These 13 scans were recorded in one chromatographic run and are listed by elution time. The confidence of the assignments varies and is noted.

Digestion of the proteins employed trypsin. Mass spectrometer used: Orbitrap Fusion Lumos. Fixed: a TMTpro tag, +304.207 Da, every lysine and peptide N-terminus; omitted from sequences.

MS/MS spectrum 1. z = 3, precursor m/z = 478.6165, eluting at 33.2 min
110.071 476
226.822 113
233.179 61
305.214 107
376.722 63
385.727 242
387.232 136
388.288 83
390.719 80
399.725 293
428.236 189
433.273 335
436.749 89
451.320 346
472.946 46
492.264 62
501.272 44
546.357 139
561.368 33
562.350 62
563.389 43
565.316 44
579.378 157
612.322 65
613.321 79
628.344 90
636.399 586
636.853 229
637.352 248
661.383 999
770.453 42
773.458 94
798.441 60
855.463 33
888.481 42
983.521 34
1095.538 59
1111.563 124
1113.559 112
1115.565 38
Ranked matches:
- QLDHGQK, confident, 99%
Explained intensity: 69%; Cleavages seen: 6 of 6
Identified fragments: 110.07 -> imm. H, 305.21 -> intact tag, 387.23 -> y4²⁺, 390.72 -> b4-H2O²⁺, 399.73 -> b4²⁺, 428.24 -> b5²⁺, 433.27 -> b1, 451.32 -> y1, 492.26 -> b6²⁺, 546.36 -> b2, 561.37 -> y2-H2O, 562.35 -> y2-NH3, 579.38 -> y2, 636.40 -> y3, 661.38 -> b3, 773.46 -> y4, 798.44 -> b4, 855.46 -> b5, 888.48 -> y5, 983.52 -> b6

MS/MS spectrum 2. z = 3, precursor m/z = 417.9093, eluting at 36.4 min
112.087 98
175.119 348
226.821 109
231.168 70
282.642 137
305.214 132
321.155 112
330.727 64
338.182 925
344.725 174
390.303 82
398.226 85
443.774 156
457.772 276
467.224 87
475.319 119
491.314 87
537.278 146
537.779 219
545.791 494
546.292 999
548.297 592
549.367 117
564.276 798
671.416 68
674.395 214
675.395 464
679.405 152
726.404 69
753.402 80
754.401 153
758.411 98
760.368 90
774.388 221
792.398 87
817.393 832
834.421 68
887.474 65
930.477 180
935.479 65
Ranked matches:
- LGGRPEYR, confident, 99%
Explained intensity: 47%; Cleavages seen: 6 of 7
Identified fragments: 112.09 -> imm. R-NH3, 175.12 -> y1, 282.64 -> y4²⁺, 305.21 -> intact tag, 321.16 -> y2-NH3, 338.18 -> y2, 344.73 -> b4²⁺, 390.30 -> a1, 457.77 -> b6²⁺, 467.22 -> y3, 475.32 -> b2, 564.28 -> y4, 671.42 -> b4-NH3, 760.37 -> y6-NH3, 817.39 -> y7-NH3, 834.42 -> y7

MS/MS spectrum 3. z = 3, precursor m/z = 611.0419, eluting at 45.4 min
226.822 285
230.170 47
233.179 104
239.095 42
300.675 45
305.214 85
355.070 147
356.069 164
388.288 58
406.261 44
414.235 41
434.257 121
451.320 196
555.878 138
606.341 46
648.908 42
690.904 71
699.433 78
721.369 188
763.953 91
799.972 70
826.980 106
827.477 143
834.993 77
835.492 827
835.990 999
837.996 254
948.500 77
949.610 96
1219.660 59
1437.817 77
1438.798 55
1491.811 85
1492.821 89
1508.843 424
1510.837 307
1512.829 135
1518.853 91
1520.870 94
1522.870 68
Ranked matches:
- ETADNLKK, confident, 99%
Explained intensity: 18%; Cleavages seen: 6 of 7
Identified fragments: 305.21 -> intact tag, 406.26 -> a1, 434.26 -> b1, 451.32 -> y1, 555.88 -> y4²⁺, 606.34 -> b3, 648.91 -> y6²⁺, 690.90 -> b7²⁺, 699.43 -> y7²⁺, 721.37 -> b4, 948.50 -> b6

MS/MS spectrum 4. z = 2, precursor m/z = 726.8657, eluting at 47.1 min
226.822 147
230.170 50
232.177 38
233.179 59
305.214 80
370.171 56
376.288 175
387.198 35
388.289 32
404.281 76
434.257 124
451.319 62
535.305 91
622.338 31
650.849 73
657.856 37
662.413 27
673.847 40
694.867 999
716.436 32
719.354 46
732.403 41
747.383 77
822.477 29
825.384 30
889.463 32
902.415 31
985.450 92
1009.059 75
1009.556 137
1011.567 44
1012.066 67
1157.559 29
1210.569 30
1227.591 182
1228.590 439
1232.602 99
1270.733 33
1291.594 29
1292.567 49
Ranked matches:
- VM[+15.9949]MNVGNPDR, leaning, 80%
- VMM[+15.9949]NVGNPDR, doubtful, 10%
The peaks do not settle the modification site.
Identified fragments, taking the likeliest candidate: 305.21 -> intact tag, 370.17 -> y3-NH3, 376.29 -> a1, 387.20 -> y3, 404.28 -> b1, 694.87 -> prec-CH4SO²⁺, 732.40 -> b4-CH4SO, 902.42 -> y8, 985.45 -> y9-CH4SO

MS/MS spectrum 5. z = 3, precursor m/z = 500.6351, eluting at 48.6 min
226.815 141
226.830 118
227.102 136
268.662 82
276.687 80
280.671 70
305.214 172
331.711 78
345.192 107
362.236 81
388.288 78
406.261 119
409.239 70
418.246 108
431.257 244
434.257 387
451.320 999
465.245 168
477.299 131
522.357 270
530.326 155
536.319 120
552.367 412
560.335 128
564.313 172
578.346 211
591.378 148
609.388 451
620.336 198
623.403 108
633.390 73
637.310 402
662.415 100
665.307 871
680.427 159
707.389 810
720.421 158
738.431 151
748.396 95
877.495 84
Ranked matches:
- TATELGATK, confident, 99%
Explained intensity: 42%; Cleavages seen: 8 of 8
Identified fragments: 276.69 -> y2²⁺, 305.21 -> intact tag, 331.71 -> y4-H2O²⁺, 406.26 -> b1, 451.32 -> y1, 477.30 -> b2, 552.37 -> y2, 560.34 -> b3-H2O, 578.35 -> b3, 623.40 -> y3, 662.42 -> y4-H2O, 680.43 -> y4, 707.39 -> b4, 877.50 -> b6

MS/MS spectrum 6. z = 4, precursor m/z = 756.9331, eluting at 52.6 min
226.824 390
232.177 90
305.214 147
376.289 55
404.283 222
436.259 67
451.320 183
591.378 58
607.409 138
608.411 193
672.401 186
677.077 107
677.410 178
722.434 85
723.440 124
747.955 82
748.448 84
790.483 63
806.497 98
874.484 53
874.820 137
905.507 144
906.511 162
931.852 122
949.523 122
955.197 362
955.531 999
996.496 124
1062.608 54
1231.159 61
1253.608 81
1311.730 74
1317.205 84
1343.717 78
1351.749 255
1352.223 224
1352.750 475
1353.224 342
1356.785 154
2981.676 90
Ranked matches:
- VYGGEADAADKAEAANKK, tentative, 60%
Identified fragments: 305.21 -> intact tag, 376.29 -> a1, 404.28 -> b1, 451.32 -> y1, 591.38 -> y8³⁺, 677.08 -> y11³⁺, 677.41 -> y11³⁺+i, 874.48 -> y17³⁺, 874.82 -> y17³⁺+i, 996.50 -> b7, 1253.61 -> b10

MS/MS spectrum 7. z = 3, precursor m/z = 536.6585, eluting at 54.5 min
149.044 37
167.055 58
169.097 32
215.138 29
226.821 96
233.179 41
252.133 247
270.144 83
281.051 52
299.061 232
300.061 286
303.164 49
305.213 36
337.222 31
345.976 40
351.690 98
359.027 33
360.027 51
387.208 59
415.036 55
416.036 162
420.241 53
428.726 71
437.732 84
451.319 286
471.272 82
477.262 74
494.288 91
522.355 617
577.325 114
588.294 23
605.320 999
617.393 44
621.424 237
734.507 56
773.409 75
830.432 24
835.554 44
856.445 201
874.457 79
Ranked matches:
- DGQPATLVAK, confident, 99%
Explained intensity: 65%; Cleavages seen: 8 of 9
Identified fragments: 169.10 -> internal-PA, 215.14 -> internal-TL, 252.13 -> internal-PAT-H2O, 270.14 -> internal-PAT, 305.21 -> intact tag, 420.24 -> b1, 451.32 -> y1, 477.26 -> b2, 522.36 -> y2, 577.33 -> a3, 588.29 -> b3-NH3, 605.32 -> b3, 621.42 -> y3, 734.51 -> y4, 773.41 -> b5, 835.55 -> y5, 856.45 -> b6-H2O, 874.46 -> b6

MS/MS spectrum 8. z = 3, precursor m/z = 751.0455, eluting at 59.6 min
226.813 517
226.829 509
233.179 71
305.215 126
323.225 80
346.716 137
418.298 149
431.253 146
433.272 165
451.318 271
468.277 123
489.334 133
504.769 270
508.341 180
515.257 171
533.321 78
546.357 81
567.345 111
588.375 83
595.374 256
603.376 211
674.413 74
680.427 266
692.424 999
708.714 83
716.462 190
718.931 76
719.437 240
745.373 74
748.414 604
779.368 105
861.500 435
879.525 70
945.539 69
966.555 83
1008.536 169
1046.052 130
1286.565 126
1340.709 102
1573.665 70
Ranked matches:
- IAGSDIM[+15.9949]MSDAM[+15.9949]PSGK, tentative, 55%
- IAGSDIM[+15.9949]M[+15.9949]SDAMPSGK, tentative, 40%
The peaks do not settle the modification site.
Identified fragments, taking the likeliest candidate: 305.22 -> intact tag, 346.72 -> y4²⁺, 418.30 -> b1, 451.32 -> y1, 489.33 -> b2, 508.34 -> y2, 546.36 -> b3, 595.37 -> y3, 674.41 -> y4-H2O, 692.42 -> y4, 745.37 -> prec-NH3³⁺, 748.41 -> b5, 861.50 -> b6, 1008.54 -> b7

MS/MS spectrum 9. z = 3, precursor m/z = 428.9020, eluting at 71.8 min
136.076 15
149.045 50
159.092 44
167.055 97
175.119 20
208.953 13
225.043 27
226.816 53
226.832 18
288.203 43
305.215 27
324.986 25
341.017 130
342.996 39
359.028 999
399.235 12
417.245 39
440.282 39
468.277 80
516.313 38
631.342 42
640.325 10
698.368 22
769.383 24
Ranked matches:
- YWDVELR, confident, 99%
Explained intensity: 22%; Cleavages seen: 6 of 6
Identified fragments: 136.08 -> imm. Y, 159.09 -> imm. W, 175.12 -> y1, 288.20 -> y2, 305.22 -> intact tag, 399.24 -> y3-H2O, 417.25 -> y3, 440.28 -> a1, 468.28 -> b1, 516.31 -> y4, 631.34 -> y5, 769.38 -> b3

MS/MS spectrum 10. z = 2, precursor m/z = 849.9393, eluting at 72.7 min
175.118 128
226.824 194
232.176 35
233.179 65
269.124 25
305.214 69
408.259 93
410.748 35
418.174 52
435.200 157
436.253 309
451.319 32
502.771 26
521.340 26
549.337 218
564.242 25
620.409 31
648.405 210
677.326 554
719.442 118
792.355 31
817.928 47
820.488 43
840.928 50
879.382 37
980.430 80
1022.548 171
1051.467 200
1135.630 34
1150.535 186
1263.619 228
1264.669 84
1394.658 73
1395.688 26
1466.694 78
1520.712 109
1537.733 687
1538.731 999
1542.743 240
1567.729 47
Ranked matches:
- MLVATSDLEMER, confident, 99%
Explained intensity: 54%; Cleavages seen: 10 of 11
Identified fragments: 175.12 -> y1, 305.21 -> intact tag, 408.26 -> a1, 418.17 -> y3-NH3, 435.20 -> y3, 436.25 -> b1, 521.34 -> a2, 549.34 -> b2, 564.24 -> y4, 620.41 -> a3, 648.41 -> b3, 677.33 -> y5, 719.44 -> b4, 792.36 -> y6, 820.49 -> b5, 840.93 -> prec-H2O²⁺, 879.38 -> y7, 980.43 -> y8, 1022.55 -> b7, 1051.47 -> y9, 1135.63 -> b8, 1150.54 -> y10, 1263.62 -> y11, 1264.67 -> b9

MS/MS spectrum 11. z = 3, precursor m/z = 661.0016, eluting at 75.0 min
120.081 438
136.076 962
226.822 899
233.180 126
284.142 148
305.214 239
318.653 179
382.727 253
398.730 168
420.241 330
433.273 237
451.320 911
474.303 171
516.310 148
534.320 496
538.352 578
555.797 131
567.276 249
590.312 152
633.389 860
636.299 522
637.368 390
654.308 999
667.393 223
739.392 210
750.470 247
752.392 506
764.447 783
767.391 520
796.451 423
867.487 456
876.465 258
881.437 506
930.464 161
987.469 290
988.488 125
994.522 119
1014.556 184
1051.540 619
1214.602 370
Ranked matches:
- DM[+15.9949]SLYGLEDYTVVR, confident, 99%
Explained intensity: 47%; Cleavages seen: 10 of 13
Identified fragments: 136.08 -> imm. Y, 305.21 -> intact tag, 420.24 -> b1, 474.30 -> y4, 567.28 -> b2, 590.31 -> b3-CH4SO, 636.30 -> b3-H2O, 637.37 -> y5, 654.31 -> b3, 739.39 -> a4, 752.39 -> y6, 767.39 -> b4, 881.44 -> y7, 930.46 -> b5, 987.47 -> b6, 994.52 -> y8, 1051.54 -> y9, 1214.60 -> y10
Apparently also in the isolation window: QTVYAFLGDGEM[+15.9949]DEPESK (4+), giving 451.32 -> y1, 534.32 -> b2, 538.35 -> y2, 633.39 -> b3, 667.39 -> y3, 764.45 -> y4, 796.45 -> b4, 867.49 -> b5, 1014.56 -> b6

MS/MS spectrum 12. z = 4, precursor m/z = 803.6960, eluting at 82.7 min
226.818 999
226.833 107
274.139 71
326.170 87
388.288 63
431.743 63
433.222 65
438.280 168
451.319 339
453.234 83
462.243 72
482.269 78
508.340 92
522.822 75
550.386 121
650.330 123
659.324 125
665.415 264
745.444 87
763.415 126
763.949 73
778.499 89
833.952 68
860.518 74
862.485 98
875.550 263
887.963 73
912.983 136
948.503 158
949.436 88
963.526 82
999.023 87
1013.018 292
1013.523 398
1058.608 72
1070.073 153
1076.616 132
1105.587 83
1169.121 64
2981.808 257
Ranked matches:
- ETDIVTLPIQHDSAAELAQPLDVK, confident, 99%
Explained intensity: 52%; Cleavages seen: 14 of 23
Identified fragments: 326.17 -> internal-PLD, 438.28 -> y5²⁺, 451.32 -> y1, 550.39 -> y2, 650.33 -> b3, 665.42 -> y3, 763.42 -> b4, 778.50 -> y4, 833.95 -> b12²⁺, 862.49 -> b5, 875.55 -> y5, 912.98 -> b14²⁺, 948.50 -> b15²⁺, 963.53 -> b6, 1013.02 -> b16²⁺, 1013.52 -> b16²⁺+i, 1058.61 -> b7-H2O, 1076.62 -> b7, 1169.12 -> b19²⁺

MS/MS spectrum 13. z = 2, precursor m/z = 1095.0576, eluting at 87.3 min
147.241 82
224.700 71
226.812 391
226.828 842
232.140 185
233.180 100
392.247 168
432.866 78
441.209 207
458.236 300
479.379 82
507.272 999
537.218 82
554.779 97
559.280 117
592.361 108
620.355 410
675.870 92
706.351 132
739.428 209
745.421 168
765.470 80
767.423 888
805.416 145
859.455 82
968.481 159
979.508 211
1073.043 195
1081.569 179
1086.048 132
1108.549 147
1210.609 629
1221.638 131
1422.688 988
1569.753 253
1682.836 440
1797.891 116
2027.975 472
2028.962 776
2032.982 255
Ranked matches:
- SDLFPDEIYVFTPEGR, confident, 99%
Explained intensity: 64%; Cleavages seen: 12 of 15
Identified fragments: 232.14 -> y2, 392.25 -> b1, 441.21 -> y4-NH3, 458.24 -> y4, 507.27 -> b2, 559.28 -> y5, 592.36 -> a3, 620.36 -> b3, 706.35 -> y6, 739.43 -> a4, 767.42 -> b4, 805.42 -> y7, 968.48 -> y8, 979.51 -> b6, 1081.57 -> y9, 1086.05 -> prec-H2O²⁺, 1108.55 -> b7, 1210.61 -> y10, 1221.64 -> b8, 1422.69 -> y12, 1569.75 -> y13, 1682.84 -> y14